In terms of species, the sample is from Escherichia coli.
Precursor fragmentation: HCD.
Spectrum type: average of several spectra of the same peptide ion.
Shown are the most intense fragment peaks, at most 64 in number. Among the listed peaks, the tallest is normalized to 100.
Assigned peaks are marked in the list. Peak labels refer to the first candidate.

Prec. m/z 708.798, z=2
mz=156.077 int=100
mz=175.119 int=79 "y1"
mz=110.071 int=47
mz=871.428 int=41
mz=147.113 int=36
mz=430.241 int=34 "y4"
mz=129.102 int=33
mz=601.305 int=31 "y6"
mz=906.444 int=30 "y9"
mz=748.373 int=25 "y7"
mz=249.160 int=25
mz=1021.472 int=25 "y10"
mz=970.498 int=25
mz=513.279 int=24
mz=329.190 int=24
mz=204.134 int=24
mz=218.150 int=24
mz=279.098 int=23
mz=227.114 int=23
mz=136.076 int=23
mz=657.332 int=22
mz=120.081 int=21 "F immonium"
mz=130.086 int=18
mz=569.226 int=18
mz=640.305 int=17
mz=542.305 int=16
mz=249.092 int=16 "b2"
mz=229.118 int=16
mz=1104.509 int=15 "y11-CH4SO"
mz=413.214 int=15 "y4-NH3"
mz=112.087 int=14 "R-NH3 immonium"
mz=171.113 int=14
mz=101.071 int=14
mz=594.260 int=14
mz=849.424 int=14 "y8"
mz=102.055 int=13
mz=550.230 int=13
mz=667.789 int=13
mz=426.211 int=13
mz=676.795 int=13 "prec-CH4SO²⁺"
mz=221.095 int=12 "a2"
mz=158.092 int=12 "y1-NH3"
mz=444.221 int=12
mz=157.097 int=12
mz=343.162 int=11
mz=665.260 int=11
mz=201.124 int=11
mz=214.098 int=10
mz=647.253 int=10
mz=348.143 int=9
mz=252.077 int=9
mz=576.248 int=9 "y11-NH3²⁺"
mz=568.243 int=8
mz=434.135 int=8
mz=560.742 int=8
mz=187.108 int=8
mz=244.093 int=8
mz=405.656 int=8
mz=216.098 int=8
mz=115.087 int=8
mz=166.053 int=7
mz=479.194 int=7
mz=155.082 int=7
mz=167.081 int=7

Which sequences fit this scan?
  M[+15.9949]TM[+15.9949]DGTFGNPASR | confident

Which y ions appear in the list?
y1, y4, y6, y7, y8, y9 and y10.